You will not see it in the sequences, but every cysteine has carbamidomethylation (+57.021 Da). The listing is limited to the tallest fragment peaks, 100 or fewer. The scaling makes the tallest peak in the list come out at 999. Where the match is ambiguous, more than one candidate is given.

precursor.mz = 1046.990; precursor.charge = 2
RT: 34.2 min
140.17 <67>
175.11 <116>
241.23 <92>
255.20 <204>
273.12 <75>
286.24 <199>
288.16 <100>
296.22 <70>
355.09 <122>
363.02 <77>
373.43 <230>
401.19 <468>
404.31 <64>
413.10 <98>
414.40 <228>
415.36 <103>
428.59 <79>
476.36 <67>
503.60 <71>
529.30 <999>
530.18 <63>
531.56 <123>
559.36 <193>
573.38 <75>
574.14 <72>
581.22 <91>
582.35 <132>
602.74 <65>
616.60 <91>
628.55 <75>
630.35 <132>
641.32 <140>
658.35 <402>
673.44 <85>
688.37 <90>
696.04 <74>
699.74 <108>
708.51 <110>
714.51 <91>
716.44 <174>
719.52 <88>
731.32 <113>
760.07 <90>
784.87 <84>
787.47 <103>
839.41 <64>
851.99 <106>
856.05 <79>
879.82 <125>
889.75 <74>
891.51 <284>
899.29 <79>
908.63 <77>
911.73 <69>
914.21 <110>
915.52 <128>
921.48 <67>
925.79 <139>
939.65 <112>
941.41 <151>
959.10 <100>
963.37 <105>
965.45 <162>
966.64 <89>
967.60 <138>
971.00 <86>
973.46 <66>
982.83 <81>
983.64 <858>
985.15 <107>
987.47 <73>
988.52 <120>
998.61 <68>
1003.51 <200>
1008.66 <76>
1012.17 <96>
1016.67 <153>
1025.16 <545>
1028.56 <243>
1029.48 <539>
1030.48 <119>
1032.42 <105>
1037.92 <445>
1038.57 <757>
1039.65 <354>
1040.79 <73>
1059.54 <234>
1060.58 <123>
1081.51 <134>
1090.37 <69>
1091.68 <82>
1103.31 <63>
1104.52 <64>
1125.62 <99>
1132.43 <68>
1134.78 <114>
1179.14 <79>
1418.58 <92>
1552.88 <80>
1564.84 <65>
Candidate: REKDEQ[Deamidated]QSSATTATGETPR
Estimated confidence: leaning, 80%
Other possibilities: REKDEQQ[Deamidated]SSATTATGETPR (doubtful, 15%)
Measured neutral mass: 2091.965 Da
Ions assigned (best match): {"529.30": "b4", "1037.92": "p-H2O^2", "658.35": "b5", "373.43": "y3", "414.40": "b3", "255.20": "y2-NH3", "286.24": "b2", "559.36": "y5", "641.32": "b5-NH3", "630.35": "a5", "915.52": "b7", "175.11": "y1", "731.32": "y7", "787.47": "b6", "714.51": "y7-NH3", "1091.68": "y11", "987.47": "y10-NH3", "1564.84": "y15", "530.18": "b4 iso1"}

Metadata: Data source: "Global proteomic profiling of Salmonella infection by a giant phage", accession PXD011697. Sample details: organism: Salmonella enterica serovar Typhimurium; material: cells; medium: M9CA medium with glucose. The digesting enzyme was trypsin. Acquisition was done on Orbitrap Fusion Lumos. Expect fragment mass errors of up to 0.5 m/z.